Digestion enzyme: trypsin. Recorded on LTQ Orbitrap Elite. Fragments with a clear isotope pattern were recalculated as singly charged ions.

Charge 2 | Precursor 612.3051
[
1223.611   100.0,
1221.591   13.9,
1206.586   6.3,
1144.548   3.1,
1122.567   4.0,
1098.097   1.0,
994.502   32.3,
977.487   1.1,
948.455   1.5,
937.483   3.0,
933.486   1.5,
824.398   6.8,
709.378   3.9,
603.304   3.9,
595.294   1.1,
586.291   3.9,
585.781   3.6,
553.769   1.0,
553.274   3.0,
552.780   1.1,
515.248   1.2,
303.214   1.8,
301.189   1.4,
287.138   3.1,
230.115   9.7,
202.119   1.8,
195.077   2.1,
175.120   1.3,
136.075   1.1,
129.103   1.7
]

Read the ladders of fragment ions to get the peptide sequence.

In neutral form, the 2+ precursor at m/z 612.3051 has a mass of 1222.596 Da.

y series, read from the C-terminus, starting from water plus a proton (19.018):
y1 175.120: +156.102 = R
y2 303.214: +128.094 = K
y? 709.378: +406.164 = a gap that this step does not resolve
y? 824.398: +115.020 = D
y? 937.483: +113.085 = L/I
y? 994.502: +57.019 = G
y? 1122.567: +128.065 = Q
From the end of the y ladder to the whole peptide (MH+): 101.04 = T

b series, N-terminal residue first, counted from a proton (1.007):
b2 230.115: +229.108 = a gap, perhaps Q + T
b3 287.138: +57.023 = G
b5 515.248: +228.110 = a gap, perhaps D + L/I, or E + V, or M + P

Result: TQGLD[406.164 Da]KR, incomplete where a mass is shown. L = Leu or Ile.

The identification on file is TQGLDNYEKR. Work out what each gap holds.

NYE accounts for the 406.164 gap (calc. 406.149).
Total: 1222.594 Da calculated, 1222.596 Da from the precursor.

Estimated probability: 0.99
Ions assigned:
- 136.075: Y immonium
- 175.120: y1
- 202.119: a2
- 230.115: b2
- 287.138: b3
- 303.214: y2
- 515.248: b5
- 552.780: y9-H2O²⁺
- 553.274: y9-NH3²⁺
- 603.304: p-H2O²⁺
- 709.378: y5
- 824.398: y6
- 937.483: y7
- 977.487: y8-NH3
- 994.502: y8
- 1122.567: y9
- 1223.611: p